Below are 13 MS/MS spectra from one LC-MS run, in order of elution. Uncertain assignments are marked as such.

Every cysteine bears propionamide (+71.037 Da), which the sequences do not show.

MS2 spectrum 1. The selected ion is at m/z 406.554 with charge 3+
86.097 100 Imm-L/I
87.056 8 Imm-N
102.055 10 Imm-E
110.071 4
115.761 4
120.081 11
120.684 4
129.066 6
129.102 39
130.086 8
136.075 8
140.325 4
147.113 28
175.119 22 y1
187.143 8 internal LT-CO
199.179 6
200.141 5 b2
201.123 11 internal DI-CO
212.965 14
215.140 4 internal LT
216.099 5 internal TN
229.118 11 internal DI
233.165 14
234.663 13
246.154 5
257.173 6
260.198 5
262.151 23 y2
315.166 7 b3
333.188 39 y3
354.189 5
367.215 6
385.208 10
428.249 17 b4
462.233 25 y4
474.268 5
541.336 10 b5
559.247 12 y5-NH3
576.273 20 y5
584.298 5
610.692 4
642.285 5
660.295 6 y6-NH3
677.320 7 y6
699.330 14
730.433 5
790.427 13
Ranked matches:
#1 AKDILTNEASR	99%
Monoisotopic mass: 1216.6412 Da; Protein: DnaJ homolog subfamily C member 12 (DNAJC12, Q9N287); Protein positions: 62-72

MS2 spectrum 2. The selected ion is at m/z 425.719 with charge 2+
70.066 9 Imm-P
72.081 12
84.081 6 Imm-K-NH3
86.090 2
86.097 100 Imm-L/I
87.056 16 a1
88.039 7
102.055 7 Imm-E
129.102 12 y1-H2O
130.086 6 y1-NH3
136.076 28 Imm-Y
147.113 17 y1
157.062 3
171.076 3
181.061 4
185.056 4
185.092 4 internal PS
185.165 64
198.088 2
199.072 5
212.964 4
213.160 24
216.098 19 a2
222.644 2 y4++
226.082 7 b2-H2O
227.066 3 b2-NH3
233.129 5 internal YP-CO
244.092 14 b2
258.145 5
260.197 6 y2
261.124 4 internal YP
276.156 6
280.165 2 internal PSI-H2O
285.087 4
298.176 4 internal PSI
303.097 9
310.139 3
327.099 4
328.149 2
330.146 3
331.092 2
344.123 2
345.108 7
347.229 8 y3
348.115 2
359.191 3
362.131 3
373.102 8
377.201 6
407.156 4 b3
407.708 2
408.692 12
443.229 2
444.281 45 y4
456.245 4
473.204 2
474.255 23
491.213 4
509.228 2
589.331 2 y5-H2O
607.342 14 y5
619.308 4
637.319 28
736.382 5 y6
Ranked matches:
#1 NEYPSIK	99%
Monoisotopic mass: 849.4232 Da; Protein: NPC intracellular cholesterol transporter 2 (NPC2, P79345); Protein positions: 117-123

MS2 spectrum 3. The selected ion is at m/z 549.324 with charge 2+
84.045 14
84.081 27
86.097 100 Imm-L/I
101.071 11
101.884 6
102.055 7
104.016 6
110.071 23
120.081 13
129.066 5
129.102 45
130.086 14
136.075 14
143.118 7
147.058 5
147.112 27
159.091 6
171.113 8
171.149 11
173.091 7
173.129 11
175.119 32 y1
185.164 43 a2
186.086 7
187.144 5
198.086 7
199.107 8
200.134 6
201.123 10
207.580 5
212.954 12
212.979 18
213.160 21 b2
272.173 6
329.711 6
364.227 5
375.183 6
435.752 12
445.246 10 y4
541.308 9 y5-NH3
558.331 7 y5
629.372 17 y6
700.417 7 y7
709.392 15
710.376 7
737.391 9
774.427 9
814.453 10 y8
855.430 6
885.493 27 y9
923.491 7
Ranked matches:
#1 IVANAALVNGR	99%
Monoisotopic mass: 1096.6353 Da; Protein: von Willebrand factor A domain-containing protein 8 (VWA8, F1MIM5); Protein positions: 845-855

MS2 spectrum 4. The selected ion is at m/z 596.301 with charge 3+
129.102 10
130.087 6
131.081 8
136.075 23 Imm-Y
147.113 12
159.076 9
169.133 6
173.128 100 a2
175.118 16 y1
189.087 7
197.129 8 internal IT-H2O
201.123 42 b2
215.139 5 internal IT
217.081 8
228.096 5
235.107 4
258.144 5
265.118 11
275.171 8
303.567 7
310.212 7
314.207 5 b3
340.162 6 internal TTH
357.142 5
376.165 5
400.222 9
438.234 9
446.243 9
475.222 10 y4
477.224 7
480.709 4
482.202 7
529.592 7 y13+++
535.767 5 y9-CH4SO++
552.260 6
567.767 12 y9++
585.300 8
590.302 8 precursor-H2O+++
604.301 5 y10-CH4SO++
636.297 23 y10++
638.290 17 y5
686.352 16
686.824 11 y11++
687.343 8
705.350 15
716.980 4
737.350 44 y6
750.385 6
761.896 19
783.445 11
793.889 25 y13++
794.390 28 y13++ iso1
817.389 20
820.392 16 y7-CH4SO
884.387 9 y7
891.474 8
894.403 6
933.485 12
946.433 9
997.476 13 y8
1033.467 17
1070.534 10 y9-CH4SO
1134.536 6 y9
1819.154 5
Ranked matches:
#1 SLITTHHLM(+15.99)VYGNER	99%
Monoisotopic mass: 1785.8832 Da; Protein: Phosphatidylinositol binding clathrin assembly protein (PICALM, F1N605); Protein positions: 78-92
Looks chimeric with: ASSEMTFYQK (2+), giving y1 147.113, b2 159.076, y2 275.171, y3 438.234, y4 585.300, y5 686.352, y6 817.389, y7 946.433, y8 1033.467

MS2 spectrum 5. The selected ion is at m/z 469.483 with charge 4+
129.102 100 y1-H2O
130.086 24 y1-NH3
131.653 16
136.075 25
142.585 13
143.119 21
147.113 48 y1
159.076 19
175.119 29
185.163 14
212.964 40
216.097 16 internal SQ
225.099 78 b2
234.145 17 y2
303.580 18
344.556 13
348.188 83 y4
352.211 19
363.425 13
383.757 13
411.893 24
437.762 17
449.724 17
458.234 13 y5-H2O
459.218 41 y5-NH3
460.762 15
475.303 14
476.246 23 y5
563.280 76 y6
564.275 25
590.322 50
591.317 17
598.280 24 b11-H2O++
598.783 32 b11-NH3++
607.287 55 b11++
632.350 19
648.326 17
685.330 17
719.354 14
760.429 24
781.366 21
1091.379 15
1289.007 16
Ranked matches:
#1 SHTSLKDELSDVSQGGSK	90%
Monoisotopic mass: 1873.9017 Da; Protein: C-Jun-amino-terminal kinase-interacting protein 4 (SPAG9, A0A3Q1NAH5); Protein positions: 242-259

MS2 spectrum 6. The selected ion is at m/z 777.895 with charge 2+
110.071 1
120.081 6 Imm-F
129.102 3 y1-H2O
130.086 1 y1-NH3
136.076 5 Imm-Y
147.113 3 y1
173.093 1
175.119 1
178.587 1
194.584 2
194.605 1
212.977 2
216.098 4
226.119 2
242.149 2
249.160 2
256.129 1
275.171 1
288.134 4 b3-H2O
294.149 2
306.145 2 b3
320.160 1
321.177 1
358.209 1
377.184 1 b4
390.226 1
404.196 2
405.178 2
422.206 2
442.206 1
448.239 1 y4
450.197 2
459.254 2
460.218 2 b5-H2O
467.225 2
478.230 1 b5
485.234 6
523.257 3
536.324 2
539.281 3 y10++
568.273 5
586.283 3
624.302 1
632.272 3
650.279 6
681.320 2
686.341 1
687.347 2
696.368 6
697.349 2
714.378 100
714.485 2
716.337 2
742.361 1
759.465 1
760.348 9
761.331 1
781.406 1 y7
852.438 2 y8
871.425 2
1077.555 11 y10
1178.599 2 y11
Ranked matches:
#1 ASFATPQAYAVETAK	99%
Monoisotopic mass: 1553.7726 Da

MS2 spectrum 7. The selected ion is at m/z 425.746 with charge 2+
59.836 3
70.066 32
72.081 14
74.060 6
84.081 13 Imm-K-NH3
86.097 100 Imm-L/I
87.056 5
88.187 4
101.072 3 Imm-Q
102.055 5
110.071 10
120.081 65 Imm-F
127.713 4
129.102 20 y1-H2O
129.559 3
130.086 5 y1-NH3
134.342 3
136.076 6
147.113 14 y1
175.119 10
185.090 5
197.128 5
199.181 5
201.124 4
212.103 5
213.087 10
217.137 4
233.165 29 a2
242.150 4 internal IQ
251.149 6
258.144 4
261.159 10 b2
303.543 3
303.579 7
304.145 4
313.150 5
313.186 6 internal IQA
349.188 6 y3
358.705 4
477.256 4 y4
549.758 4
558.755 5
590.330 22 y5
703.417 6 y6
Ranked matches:
#1 FLIQAMK	98%
Monoisotopic mass: 849.4782 Da; Protein: Long-chain-fatty-acid--CoA ligase (SLC27A6, A0A0F7CTC4); Protein positions: 17-23

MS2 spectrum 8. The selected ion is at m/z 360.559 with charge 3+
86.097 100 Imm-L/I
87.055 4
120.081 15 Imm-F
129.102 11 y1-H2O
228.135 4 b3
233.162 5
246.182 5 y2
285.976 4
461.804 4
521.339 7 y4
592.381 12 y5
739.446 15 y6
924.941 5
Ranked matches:
#1 IGGIFAFKVK	99%
Monoisotopic mass: 1078.6539 Da; Protein: Sterol carrier protein 2 (SCP2, P07857); Protein positions: 451-460

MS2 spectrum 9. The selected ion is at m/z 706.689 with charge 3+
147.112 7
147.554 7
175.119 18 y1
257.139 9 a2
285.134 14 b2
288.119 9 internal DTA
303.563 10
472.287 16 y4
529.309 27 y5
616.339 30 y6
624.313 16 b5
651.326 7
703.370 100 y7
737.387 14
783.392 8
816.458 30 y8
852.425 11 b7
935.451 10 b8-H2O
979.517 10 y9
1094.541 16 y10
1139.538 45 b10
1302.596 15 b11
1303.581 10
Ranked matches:
#1 HFPIEIDTADYISSGPSIR	99%
Monoisotopic mass: 2117.0429 Da; Protein: Small ribosomal subunit protein mS35 (MRPS35, Q2YDF6); Protein positions: 148-166

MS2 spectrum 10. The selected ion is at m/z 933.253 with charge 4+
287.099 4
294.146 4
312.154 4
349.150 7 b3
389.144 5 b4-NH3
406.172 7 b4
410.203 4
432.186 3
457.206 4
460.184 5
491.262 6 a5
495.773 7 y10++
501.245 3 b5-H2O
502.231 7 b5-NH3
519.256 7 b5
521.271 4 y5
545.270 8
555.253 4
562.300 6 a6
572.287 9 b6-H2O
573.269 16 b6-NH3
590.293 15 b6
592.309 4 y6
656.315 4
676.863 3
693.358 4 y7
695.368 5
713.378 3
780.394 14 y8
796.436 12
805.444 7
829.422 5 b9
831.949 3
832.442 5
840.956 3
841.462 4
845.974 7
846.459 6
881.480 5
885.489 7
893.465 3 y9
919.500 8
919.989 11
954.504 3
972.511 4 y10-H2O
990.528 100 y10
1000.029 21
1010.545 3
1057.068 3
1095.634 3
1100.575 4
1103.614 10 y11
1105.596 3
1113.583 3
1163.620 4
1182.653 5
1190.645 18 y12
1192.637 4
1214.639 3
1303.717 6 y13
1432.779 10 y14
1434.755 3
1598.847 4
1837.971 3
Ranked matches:
#1 NSFGLAPAAPLQVHAPLSPTQTVEISLPLSTAGSVMK	90%
Monoisotopic mass: 3728.9811 Da; Protein: AP complex subunit beta (AP1B1, A0AAA9T8P4); Protein positions: 829-865

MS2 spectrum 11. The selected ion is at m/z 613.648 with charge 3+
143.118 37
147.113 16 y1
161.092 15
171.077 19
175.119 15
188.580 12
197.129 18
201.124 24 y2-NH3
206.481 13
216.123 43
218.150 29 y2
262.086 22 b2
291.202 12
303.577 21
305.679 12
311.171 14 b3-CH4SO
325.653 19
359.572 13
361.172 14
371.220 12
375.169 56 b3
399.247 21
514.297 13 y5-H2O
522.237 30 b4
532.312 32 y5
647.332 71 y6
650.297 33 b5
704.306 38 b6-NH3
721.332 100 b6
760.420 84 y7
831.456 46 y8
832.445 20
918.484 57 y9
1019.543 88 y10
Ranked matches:
#1 M(+15.99)NLFQAVTSALDNSLAK	99%
Monoisotopic mass: 1837.9244 Da; Protein: 2-oxoisovalerate dehydrogenase subunit beta, mitochondrial (BCKDHB, P21839); Protein positions: 71-87

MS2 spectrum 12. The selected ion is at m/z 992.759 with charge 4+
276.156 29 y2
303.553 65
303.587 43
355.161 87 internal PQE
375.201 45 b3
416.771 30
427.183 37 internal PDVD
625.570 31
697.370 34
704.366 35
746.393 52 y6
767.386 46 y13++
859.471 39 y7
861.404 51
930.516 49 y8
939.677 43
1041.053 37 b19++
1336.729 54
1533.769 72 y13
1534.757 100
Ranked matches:
#1 QVFPDVDPGYLRPLIPTTAPQEPETFEAIIEDIEK	60%

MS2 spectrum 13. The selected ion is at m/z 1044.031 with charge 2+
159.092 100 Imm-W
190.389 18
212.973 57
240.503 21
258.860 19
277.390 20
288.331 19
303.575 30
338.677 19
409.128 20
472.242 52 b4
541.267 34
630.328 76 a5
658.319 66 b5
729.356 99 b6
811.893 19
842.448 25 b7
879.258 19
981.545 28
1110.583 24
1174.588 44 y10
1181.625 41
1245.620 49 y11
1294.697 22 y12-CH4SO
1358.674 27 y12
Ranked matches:
#1 RTVDWALAEYM(+15.99)AFGSLLK	90%
Monoisotopic mass: 2086.0557 Da

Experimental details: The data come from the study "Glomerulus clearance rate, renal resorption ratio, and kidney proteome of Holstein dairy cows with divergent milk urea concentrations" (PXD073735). The sample material stems from Bos taurus. Sample details: strain: German Holstein; material: kidney cortex and medulla; medium: total mixed ration, 15% crude protein. Protease used: trypsin. Spectra were acquired on Q Exactive HF.